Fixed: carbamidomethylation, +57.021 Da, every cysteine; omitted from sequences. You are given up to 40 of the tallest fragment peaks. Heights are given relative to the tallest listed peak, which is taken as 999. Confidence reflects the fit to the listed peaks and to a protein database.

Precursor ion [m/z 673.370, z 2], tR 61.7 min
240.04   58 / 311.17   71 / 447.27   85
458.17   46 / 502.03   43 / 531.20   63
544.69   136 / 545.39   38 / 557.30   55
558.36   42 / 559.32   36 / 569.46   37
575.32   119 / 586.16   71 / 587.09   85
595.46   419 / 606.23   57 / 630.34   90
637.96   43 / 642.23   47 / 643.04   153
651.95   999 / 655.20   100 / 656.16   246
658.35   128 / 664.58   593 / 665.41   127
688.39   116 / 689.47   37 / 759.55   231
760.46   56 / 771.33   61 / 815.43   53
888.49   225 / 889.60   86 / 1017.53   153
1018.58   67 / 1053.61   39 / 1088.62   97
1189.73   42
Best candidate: [+43.0058]-LTAEEAIQTAKK (0.85) or anything else (0.15)
Modified residues: carbamylation on the N-terminus | Chemical formula: C57H100N16O21 | Share of listed intensity explained: 57% | Bonds covered: 8 of 11 | Protein's organism: Bacillus subtilis | Measured neutral mass: 1344.725 Da
Interpreted peaks:
664.58 → precursor-H2O^2
595.46 → y11^2
759.55 → y7
888.49 → y8
1017.53 → y9
544.69 → y10^2
658.35 → b6
575.32 → y5
688.39 → y6
1088.62 → y10
630.34 → a6
889.60 → y8 isotope
447.27 → y4
311.17 → b3-H2O
1018.58 → y9 isotope
771.33 → b7
240.04 → b2-H2O
760.46 → y7 isotope
557.30 → y5-H2O
458.17 → b4
1189.73 → y11
1053.61 → b10-H2O
689.47 → y6 isotope

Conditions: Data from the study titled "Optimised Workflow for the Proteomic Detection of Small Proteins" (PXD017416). Material from Bacillus subtilis subsp. subtilis str. 168 was analysed. Cells sonicated; optional small-protein enrichment on 8.5 nm pore styrene-divinylbenzene resin; TCEP/iodoacetamide; digestion with trypsin, Lys-C or Arg-C (RapiGest in main experiment); C18 tips; nanoLC C18 20 cm; top20 CID on Orbitrap Elite or top10 HCD on Q Exactive. The sample: strain: 168 trp+; material: cells; extract: Lys-C digest; method: LTQ Orbitrap Elite, CID. The proteins were cleaved with trypsin. The technique used to fragment the peptides was CID. Fragment masses are of low resolution, good to about 0.5 m/z.